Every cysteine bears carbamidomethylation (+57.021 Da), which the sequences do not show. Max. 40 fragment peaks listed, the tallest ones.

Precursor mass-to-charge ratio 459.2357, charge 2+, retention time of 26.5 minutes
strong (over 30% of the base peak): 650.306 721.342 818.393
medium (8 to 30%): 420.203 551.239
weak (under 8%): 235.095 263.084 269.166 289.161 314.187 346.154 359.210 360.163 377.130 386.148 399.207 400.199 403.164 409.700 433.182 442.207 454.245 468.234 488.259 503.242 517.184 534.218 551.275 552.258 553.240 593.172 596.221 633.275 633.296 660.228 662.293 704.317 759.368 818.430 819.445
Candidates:
- VPAVMMNR (99%)
Modified residues: none | Molecular formula: C38H68N12O10S2 | Monoisotopic mass: 916.4623 Da | Intensity explained: 81% | Bonds covered: 6 of 7 | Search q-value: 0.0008 | Order not fixed by the main ion series: N7-R8
Peak labels: 263.08 (internal MM) | 289.16 (y2) | 377.13 (internal MMN) | 409.70 (y7++) | 420.20 (y3) | 551.24 (y4) | 633.28 (y5-NH3) | 650.31 (y5) | 704.32 (y6-NH3) | 721.34 (y6) | 818.39 (y7)

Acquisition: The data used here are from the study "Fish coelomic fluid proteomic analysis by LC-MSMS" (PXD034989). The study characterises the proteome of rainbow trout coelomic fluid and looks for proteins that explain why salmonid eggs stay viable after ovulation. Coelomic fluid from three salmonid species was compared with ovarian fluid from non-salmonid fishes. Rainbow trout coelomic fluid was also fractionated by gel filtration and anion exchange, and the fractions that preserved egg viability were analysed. The peptides result from digestion with trypsin. Instrument: timsTOF Pro.